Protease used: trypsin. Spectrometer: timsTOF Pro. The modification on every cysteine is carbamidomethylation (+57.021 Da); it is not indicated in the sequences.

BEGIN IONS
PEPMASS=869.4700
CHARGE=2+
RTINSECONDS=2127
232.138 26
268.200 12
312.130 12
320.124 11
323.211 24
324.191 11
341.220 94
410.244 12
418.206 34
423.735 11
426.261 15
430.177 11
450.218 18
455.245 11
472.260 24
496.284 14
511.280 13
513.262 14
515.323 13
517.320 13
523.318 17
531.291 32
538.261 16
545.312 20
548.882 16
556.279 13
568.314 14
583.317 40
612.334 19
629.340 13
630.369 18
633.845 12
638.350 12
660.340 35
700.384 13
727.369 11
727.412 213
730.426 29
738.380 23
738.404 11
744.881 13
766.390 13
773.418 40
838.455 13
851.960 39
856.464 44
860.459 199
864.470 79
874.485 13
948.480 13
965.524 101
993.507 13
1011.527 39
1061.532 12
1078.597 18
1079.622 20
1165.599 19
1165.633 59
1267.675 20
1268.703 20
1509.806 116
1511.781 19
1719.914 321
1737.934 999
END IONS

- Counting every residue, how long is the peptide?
  It has 16 residues.

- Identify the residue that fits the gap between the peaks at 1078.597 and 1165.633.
  The step is 87.036; serine (S) has residue mass 87.032 and matches it.

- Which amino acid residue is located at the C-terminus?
  The residue is arginine (R).

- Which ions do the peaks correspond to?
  {"y2": 232.138, "b3-H2O": 323.211, "b3-NH3": 324.191, "b3": 341.220, "y4": 418.206, "y8-H2O++": 423.735, "b4": 472.260, "y5": 531.291, "b5-NH3": 556.279, "y11++": 583.317, "y6": 630.369, "y12++": 633.845, "b6": 660.340, "y7": 727.412, "b7": 773.418, "b8-H2O": 856.464, "precursor-H2O++": 860.459, "y8": 864.470, "b8": 874.485, "y9-NH3": 948.480, "y9": 965.524, "b9-H2O": 993.507, "b9": 1011.527, "y10": 1078.597, "y11": 1165.633, "precursor": 1737.934}

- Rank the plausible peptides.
  QVLMTSITHPVIADGR (almost certain)

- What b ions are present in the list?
  b3, b4, b6, b7, b8 and b9.

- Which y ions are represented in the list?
  y2, y4, y5, y6, y7, y8, y9, y10, y11 and y12.